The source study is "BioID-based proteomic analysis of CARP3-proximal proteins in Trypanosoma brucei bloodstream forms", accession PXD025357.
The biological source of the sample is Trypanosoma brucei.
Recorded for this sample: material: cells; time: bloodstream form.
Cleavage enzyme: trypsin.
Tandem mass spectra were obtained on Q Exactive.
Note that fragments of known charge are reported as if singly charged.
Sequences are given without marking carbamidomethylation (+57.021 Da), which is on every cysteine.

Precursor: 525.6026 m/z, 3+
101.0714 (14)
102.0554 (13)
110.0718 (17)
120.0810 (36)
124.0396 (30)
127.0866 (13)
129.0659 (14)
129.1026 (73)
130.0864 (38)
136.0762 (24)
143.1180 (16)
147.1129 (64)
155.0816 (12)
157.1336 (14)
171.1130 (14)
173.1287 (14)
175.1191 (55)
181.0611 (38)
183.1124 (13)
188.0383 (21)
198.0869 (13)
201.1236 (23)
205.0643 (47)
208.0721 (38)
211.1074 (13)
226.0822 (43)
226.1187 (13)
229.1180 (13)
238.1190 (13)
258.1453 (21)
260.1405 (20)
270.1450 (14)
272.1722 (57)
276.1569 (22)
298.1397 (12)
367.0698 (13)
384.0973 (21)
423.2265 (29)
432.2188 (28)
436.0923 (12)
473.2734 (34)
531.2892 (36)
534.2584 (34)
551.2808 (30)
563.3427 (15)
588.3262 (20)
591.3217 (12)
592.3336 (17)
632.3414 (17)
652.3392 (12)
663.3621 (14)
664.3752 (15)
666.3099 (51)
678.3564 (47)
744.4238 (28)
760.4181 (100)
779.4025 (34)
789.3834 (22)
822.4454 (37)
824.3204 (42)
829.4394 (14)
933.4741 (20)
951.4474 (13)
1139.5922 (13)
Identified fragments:
- y1+ +R, 175.1191
- y3+ +QE, 432.2188
- y4+ +V, 531.2892
- y5+ +F, 678.3564
- y6+ +T, 779.4025
- y8+ +GP, 933.4741
- b2-NH3+, 226.1187
- imm(Q), 101.0714
- imm(E), 102.0554
- imm(F), 120.0810
Match: NKQEAAGPTFVQER
Posterior probability: 0.90
Other contenders: none
Molecular formula: C67H107N21O23; Intensity explained: 18%; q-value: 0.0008; Measured neutral mass: 1573.786 Da; Order taken from the database: N1-A6, G7-P8, Q12-E13